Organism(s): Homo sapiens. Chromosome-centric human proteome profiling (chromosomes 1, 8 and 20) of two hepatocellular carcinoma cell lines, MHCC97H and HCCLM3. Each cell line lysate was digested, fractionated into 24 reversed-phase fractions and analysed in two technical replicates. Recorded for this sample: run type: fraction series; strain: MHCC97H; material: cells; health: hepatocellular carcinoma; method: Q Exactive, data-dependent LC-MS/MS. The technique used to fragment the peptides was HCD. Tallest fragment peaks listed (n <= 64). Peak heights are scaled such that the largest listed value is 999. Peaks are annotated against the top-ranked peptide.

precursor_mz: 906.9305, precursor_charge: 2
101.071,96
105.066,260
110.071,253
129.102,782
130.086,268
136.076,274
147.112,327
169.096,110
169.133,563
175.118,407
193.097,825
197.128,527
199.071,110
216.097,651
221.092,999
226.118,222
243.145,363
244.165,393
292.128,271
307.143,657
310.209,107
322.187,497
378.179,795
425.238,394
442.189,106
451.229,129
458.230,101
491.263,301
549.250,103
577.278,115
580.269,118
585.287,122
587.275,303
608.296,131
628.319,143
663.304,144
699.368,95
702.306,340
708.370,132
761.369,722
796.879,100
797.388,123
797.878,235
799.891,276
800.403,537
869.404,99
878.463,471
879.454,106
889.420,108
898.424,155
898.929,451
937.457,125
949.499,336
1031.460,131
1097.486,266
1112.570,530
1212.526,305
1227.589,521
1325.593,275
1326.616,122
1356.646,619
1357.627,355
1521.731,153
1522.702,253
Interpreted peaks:
147.112,y1 +K
307.143,y2 +C(+57.02)
378.179,y3 +A
491.263,y4 +I
628.319,y5 +H
699.368,y6 +A
800.403,y7 +T
937.457,y8 +H
1097.486,y9 +C(+57.02)
549.250,y9^2+
1212.526,y10 +D
1325.593,y11 +L
663.304,y11^2+
1521.731,y13 +PV
761.369,y13^2+
796.879,y14^2+ +A
221.092,b2 +GY
292.128,b3 +A
129.102,y1-H2O
130.086,y1-NH3
869.404,y15-H2O^2+
193.097,a2
898.424,parent-NH3^2+
169.096,internal AP
169.133,internal PV-CO
197.128,internal PV
310.209,internal PVL
322.187,internal AHI
425.238,internal PVLD
110.071,imm. H
136.076,imm. Y
Match: GYAPVLDC(+57.02)HTAHIAC(+57.02)K, near certain
Calculated monoisotopic mass: 1811.8447 Da
Error: +1.0 ppm
Intensity explained: 56%
Protein: Elongation factor 1-alpha 1 (EEF1A1, P68104)
Taxon: Homo sapiens
Order not fixed by the main ion series: G1-Y2, P4-V5